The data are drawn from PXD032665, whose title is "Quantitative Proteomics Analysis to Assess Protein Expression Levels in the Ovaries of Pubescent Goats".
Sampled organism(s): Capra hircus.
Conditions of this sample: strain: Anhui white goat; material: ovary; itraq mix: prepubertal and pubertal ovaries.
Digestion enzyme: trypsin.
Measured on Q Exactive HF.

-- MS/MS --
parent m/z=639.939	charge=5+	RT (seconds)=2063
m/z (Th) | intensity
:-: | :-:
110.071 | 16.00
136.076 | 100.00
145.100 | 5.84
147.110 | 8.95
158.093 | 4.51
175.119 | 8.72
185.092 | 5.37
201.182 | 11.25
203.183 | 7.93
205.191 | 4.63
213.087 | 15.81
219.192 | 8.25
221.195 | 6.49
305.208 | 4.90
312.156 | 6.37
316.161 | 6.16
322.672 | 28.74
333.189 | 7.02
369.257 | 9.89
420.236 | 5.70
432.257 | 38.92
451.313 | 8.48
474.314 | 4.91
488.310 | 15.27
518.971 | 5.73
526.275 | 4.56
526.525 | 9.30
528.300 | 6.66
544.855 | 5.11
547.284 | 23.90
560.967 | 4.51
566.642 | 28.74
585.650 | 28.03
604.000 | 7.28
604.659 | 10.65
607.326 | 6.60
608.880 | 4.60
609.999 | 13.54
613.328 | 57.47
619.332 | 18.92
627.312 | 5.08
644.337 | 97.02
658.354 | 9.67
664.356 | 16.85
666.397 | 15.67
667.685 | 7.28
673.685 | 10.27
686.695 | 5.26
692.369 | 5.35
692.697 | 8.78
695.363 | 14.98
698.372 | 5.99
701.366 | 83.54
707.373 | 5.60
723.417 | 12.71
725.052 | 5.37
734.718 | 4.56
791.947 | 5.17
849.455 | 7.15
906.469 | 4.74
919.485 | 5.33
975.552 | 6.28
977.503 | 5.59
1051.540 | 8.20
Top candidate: [+304.2054]-K[+304.2054]THIQDNHDGTYTVAYVPDVTGR (prob. 99%)
Calculated mass: 3194.6570 Da
Explained intensity: 60%
Cleavages seen: 19 of 22
What each peak is: immonium H (110.071) | immonium Y (136.076) | y1-NH3 (158.093) | y1 (175.119) | int. PD-CO (185.092) | int. PD (213.087) | int. VPD (312.156) | y3-NH3 (316.161) | y6²⁺ (322.672) | y3 (333.189) | b1²⁺ (369.257) | y4 (432.257) | b3²⁺ (488.310) | b8³⁺ (528.300) | b4²⁺ (544.855) | y5 (547.284) | b9³⁺ (566.642) | b10³⁺ (585.650) | b5²⁺ (608.880) | b11³⁺ (619.332) | y6-NH3 (627.312) | y6 (644.337) | b6²⁺ (666.397) | b12³⁺ (673.685) | b13³⁺ (707.373) | b7²⁺ (723.417) | b8²⁺ (791.947) | b9²⁺ (849.455) | y8 (906.469) | b11-H2O²⁺ (919.485) | y9 (977.503) | b13-H2O²⁺ (1051.540)